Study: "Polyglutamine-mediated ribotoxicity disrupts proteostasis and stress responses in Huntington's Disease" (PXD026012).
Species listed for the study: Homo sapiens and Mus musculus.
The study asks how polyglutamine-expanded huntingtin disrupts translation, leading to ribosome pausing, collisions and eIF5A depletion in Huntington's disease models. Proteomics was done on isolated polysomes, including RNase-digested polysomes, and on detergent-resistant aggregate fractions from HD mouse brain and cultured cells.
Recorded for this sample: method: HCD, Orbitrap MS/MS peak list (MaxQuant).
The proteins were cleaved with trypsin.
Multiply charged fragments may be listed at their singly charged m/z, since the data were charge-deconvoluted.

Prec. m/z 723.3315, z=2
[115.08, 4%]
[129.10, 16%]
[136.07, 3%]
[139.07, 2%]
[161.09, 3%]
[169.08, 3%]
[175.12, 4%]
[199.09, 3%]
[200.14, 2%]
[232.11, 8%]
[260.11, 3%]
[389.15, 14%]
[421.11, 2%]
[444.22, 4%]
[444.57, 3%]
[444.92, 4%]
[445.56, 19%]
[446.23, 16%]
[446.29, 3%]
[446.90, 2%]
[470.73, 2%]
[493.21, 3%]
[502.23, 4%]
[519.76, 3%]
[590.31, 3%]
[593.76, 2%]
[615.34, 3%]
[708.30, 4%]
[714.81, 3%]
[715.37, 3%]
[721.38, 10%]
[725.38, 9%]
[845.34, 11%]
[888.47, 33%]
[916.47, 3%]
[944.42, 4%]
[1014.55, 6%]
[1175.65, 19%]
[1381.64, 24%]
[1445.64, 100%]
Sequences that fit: {"C(+57.02)VELVHEEM(+15.99)QR": "highly likely, 90%"}
PTMs: carbamidomethylation on C1 and oxidation on M9
Elemental formula: C58H96N18O21S2
Precursor error: +3.2 ppm
Share of listed intensity explained: 39%
Cleavages seen: 5 of 10
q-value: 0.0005
Ions assigned:
y1: 175.12
a2: 232.11
b2: 260.11
b3: 389.15
b4: 502.23
y5: 708.30
precursor-NH3 2+: 714.81
y7: 944.42
precursor: 1445.64